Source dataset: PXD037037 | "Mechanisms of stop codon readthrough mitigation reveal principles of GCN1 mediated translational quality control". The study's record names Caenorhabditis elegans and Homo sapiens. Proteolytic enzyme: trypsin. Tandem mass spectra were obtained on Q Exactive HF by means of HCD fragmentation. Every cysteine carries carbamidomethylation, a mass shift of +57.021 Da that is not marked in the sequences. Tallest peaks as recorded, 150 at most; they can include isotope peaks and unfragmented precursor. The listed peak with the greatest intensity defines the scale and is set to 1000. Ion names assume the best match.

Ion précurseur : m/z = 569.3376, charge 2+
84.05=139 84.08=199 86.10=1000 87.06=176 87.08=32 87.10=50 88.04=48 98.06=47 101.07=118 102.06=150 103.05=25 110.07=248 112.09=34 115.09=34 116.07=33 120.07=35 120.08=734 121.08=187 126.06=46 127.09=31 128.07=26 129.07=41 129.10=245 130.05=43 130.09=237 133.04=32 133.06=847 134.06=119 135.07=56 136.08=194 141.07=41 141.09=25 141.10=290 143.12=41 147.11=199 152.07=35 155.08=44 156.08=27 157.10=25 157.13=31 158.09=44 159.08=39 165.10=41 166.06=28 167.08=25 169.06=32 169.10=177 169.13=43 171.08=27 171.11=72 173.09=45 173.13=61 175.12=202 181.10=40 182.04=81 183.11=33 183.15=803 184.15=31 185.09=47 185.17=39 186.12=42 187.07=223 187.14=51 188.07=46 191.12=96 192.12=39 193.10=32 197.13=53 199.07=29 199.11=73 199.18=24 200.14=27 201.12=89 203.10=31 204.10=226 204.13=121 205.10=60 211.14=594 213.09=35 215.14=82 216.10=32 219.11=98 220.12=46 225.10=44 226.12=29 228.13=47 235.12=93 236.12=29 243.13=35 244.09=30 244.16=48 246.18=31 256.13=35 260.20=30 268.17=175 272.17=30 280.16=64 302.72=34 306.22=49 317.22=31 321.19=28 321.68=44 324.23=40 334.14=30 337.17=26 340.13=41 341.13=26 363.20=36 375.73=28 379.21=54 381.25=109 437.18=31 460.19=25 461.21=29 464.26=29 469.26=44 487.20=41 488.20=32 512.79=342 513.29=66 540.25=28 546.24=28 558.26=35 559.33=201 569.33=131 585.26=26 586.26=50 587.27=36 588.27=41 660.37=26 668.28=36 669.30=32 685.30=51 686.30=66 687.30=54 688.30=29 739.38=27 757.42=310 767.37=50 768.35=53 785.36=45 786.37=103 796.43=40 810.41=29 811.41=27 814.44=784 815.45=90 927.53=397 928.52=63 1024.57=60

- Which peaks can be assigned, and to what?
  175.12 y1, 363.20 y3, 559.33 y5, 280.16 y5++, 660.37 y6, 757.42 y7, 379.21 y7++, 814.44 y8, 927.53 y9, 464.26 y9++, 1024.57 y10, 512.79 y10++, 211.14 b2, 324.23 b3, 381.25 b4, 158.09 y1-NH3, 321.68 y6-H2O++, 796.43 y8-H2O, 306.22 b3-H2O, 183.15 a2, 569.33 p++, 127.09 int. GP-CO, 143.12 int. LG-CO, 155.08 int. GP, 169.13 int. PV-CO, 171.11 int. LG, 181.10 int. PT-H2O, 197.13 int. PV, 199.11 int. PT, 256.13 int. GPT, 268.17 int. PLG, 86.10 imm L/I, 112.09 imm R-NH3, 87.10 imm L/I isotope, 184.15 a2 isotope, 513.29 y10++ isotope, 815.45 y8 isotope

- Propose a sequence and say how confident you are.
  LPLGPTPVSTR
Est. probability: 0.99

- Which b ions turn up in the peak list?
  b2, b3 and b4.

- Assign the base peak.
  That's imm L/I at m/z 86.10, in other words the immonium ion of leucine or isoleucine.

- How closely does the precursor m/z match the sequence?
  Computed m/z 569.3350, giving +4.6 ppm error.

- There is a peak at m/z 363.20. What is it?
  It is y3 at m/z 363.20: the last 3 residues (STR), charge 1+.